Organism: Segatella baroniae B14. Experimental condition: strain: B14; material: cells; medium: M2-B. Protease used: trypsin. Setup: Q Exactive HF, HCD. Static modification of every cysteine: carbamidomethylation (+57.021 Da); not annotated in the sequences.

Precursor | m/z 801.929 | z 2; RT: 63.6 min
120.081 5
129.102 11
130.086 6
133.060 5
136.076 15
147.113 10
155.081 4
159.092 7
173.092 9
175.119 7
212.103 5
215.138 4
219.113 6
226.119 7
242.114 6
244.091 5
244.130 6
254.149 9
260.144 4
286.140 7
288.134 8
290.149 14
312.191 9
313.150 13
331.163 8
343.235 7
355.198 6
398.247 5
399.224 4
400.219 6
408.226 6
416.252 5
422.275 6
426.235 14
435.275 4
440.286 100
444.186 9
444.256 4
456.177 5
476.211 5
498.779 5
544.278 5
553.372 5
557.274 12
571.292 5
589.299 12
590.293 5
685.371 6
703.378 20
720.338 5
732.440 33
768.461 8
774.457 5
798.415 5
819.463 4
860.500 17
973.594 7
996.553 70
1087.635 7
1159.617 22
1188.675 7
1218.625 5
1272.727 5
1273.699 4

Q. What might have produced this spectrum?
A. ATGTLYPMSQIPPVK (near certain, 99%)

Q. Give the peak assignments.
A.
| m/z | ion |
|---|---|
| 129.102 | y1-H2O |
| 130.086 | y1-NH3 |
| 136.076 | Imm-Y |
| 147.113 | y1 |
| 155.081 | b2-H2O |
| 173.092 | b2 |
| 212.103 | b3-H2O |
| 215.138 | internal-TL |
| 313.150 | b4-H2O |
| 331.163 | b4 |
| 343.235 | y3 |
| 422.275 | y4-H2O |
| 426.235 | b5-H2O |
| 440.286 | y4 |
| 498.779 | y9++ |
| 553.372 | y5 |
| 557.274 | internal-PMSQI |
| 589.299 | b6-H2O |
| 768.461 | y7 |
| 996.553 | y9 |
| 1159.617 | y10 |

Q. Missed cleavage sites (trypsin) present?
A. No.

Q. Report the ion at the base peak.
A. The m/z 440.286 peak is y4, meaning the last 4 residues (PPVK), charge 1+.

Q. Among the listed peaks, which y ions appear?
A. y1, y3, y4, y5, y7, y9 and y10.

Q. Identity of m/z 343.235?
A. m/z 343.235 is y3: the last 3 residues (PVK), charge 1+.